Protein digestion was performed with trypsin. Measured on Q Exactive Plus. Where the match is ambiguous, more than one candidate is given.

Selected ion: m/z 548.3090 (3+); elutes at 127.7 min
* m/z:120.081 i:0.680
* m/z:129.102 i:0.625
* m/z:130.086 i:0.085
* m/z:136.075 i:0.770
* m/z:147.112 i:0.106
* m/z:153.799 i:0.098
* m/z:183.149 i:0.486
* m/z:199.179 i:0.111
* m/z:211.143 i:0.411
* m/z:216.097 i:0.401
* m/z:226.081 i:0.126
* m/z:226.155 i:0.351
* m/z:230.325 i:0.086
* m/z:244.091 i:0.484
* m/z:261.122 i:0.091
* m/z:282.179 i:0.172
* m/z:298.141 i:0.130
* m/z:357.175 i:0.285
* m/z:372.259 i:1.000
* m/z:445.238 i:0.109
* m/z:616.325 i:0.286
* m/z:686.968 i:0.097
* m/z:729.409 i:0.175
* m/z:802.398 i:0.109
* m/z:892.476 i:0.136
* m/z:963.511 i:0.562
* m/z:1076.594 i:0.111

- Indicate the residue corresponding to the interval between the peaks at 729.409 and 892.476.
  gap=163.067; residue=tyrosine (Y); residue mass=163.063

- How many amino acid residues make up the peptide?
  Number of residues: 14.

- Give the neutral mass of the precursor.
  1641.905 Da, where the mass equals 3 times (m/z − 1.00728).

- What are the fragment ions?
  y1 +K = 147.112, y3 +PK = 372.259, y5 +ED = 616.325, y6 +I = 729.409, y7 +Y = 892.476, y8 +A = 963.511, y9 +L = 1076.594, b2 +NE = 244.091, b3 +L = 357.175, y1-H2O = 129.102, y1-NH3 = 130.086, b2-H2O = 226.081, a2 = 216.097, internal LP-CO = 183.149, internal LP = 211.143, internal PK = 226.155, internal PLA = 282.179, Imm-Y = 136.075

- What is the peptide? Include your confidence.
  NELLPLAYIEDPKK
P(correct): 99%

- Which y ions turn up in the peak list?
  y1, y3, y5, y6, y7, y8 and y9.

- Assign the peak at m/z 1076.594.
  The ion at m/z 1076.594 is y9, corresponding to the last 9 residues (LAYIEDPKK), charge 1+.

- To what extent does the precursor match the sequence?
  Error +4.5 ppm vs. calculated m/z 548.3065.

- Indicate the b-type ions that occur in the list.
  b2 and b3.